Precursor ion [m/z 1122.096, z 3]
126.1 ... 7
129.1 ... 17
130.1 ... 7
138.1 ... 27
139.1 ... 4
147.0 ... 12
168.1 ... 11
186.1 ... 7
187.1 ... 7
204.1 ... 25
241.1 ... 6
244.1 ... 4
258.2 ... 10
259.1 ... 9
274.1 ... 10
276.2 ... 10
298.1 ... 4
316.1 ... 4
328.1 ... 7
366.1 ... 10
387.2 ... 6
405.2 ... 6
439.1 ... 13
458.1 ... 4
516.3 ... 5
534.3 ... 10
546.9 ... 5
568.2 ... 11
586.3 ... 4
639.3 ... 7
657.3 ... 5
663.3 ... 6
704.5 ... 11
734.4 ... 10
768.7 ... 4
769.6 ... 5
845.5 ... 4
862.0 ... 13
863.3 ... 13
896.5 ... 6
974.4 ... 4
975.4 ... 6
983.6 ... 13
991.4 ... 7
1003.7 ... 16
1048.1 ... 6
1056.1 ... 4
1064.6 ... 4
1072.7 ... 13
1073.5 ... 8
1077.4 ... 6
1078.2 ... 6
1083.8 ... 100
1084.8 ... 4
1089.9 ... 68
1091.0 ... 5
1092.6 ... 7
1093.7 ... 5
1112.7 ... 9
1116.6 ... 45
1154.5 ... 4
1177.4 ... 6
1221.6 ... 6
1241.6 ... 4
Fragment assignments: 147.0: y1+ +K; 276.2: y2+ +E; 405.2: y3+ +E; 534.3: y4+ +E; 663.3: y5+ +E; 734.4: y6+ +A; 863.3: y7+ +E; 991.4: y8+ +K; 1092.6: y9+ +T; 546.9: y9++; 1221.6: y10+ +E; 704.5: y12++ +GE; 862.0: y15++ +GEE; 983.6: y18++ +GGE; 1048.1: y19++ +E; 1112.7: y20++ +E; 1241.6: y22++ +EE; 1072.7: b19++; 129.1: y1-H2O+; 258.2: y2-H2O+; 387.2: y3-H2O+; 516.3: y4-H2O+; 1003.7: y27-H3PO4+++; 241.1: b2-H2O+; 328.1: b3-H3PO4+; 586.3: b5-H3PO4+; 657.3: b6-H3PO4+; 1089.9: precursor-H3PO4+++; 1093.7: y9+ 13C
Plausible peptides:
1) EES[+79.9663]EEAKEEEEGGEGEEGEETKEAEEEEK	0.99
PTMs: phosphorylation on S3
Chemical formula: C129H199N32O71P
Bond coverage: 16 of 28
Protein match: Neurofilament light polypeptide (NEFL, P07196)
Protein positions: 500-528
Precursor neutral mass: 3363.266 Da
Order not shown by the fragments: E1-K7, G12-E14, G15-E17, G18-E19

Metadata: The sample was sourced from Homo sapiens. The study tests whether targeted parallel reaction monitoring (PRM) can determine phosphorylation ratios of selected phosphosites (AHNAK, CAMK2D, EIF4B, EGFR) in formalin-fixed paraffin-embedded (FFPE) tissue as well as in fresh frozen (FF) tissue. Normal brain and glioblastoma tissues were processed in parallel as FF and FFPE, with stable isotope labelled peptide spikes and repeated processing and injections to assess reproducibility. The peptides were measured on Orbitrap Fusion Lumos. Fragment m/z values are accurate only to about 0.5.